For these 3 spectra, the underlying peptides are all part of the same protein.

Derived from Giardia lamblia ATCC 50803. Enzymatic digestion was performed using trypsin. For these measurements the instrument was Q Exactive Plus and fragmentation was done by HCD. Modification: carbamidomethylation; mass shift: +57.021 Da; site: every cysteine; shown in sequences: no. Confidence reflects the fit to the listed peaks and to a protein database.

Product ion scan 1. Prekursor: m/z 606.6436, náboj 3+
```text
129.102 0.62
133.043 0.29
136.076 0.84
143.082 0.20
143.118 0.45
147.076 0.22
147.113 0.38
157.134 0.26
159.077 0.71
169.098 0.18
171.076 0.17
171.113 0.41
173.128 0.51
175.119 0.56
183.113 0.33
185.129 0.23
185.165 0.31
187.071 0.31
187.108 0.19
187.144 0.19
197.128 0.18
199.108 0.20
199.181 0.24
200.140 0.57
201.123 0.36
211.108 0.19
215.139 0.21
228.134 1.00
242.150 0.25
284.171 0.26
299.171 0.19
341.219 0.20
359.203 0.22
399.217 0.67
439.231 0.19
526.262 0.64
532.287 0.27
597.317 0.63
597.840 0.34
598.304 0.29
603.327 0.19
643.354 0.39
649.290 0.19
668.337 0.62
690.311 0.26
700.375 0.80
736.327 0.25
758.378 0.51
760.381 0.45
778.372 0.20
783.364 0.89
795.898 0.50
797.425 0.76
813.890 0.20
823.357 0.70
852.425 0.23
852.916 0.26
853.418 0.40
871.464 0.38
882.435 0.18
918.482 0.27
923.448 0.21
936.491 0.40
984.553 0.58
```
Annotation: {"136.076": "Imm-Y", "175.119": "y1", "200.140": "a2", "211.108": "b2-NH3", "228.134": "b2", "299.171": "b3", "439.231": "y3", "526.262": "y4", "668.337": "y6", "760.381": "y14++", "783.364": "y7", "795.898": "y15++", "813.890": "b16-NH3++", "852.916": "y16++", "853.418": "y16++ 13C", "882.435": "y8", "918.482": "b9-H2O", "936.491": "b9"}
Peptide: LNAPRPDATVDAASYTR 99%

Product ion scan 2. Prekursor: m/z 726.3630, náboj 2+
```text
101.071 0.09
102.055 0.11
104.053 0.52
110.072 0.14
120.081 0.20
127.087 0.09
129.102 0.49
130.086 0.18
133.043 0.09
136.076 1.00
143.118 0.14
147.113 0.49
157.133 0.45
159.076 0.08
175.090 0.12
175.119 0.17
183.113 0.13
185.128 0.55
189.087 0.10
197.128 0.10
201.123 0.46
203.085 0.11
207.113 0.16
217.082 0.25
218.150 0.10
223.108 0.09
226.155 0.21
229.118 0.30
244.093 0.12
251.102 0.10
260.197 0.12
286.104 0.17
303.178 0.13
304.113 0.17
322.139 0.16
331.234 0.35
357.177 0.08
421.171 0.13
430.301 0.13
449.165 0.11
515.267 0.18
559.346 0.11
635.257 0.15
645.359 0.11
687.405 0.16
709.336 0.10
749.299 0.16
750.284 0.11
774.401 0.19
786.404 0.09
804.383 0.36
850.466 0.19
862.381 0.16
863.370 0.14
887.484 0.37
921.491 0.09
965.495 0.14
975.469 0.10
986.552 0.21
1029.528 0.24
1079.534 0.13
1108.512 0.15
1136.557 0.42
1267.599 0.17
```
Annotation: {"101.071": "Imm-Q", "102.055": "Imm-E", "104.053": "Imm-M", "129.102": "y1-H2O", "130.086": "y1-NH3", "136.076": "Imm-Y", "147.113": "y1", "157.133": "a2", "185.128": "b2", "260.197": "y2", "331.234": "y3", "357.177": "internal QEV", "421.171": "internal YQE", "430.301": "y4", "559.346": "y5", "687.405": "y6", "850.466": "y7", "965.495": "y8", "1079.534": "y9", "1136.557": "y10", "1267.599": "y11"}
Peptide: LAMGNDYQEVAIK 99%

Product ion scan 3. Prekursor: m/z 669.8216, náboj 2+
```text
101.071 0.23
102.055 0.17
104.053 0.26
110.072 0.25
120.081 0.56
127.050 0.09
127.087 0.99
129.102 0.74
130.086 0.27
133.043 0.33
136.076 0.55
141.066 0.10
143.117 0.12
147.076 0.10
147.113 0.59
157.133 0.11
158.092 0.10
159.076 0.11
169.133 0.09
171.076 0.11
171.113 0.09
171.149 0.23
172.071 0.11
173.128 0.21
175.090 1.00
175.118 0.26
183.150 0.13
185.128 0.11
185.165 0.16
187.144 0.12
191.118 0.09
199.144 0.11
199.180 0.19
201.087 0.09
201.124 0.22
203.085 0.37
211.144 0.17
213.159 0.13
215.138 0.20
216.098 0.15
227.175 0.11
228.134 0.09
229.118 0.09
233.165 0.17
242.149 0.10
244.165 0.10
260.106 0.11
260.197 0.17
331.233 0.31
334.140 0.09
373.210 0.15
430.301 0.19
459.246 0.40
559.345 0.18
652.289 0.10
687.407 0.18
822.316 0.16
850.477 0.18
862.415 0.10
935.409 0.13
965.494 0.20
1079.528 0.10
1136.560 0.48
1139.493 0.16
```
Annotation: {"101.071": "Imm-Q", "102.055": "Imm-E", "104.053": "Imm-M", "129.102": "y1-H2O", "130.086": "y1-NH3", "136.076": "Imm-Y", "147.113": "y1", "175.090": "a2", "203.085": "b2", "260.106": "b3", "260.197": "y2", "331.233": "y3", "430.301": "y4", "559.345": "y5", "687.407": "y6", "850.477": "y7", "965.494": "y8", "1079.528": "y9", "1136.560": "y10"}
Peptide: AMGNDYQEVAIK 99%

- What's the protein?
  Kinase, NEK (GL50803_0015411, A8BH24, Giardia intestinalis).

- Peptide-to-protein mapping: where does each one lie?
  LAMGNDYQEVAIK (26-38), AMGNDYQEVAIK (27-38), LNAPRPDATVDAASYTR (342-358).

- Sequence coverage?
  In residues: 30 of 706, or 4%.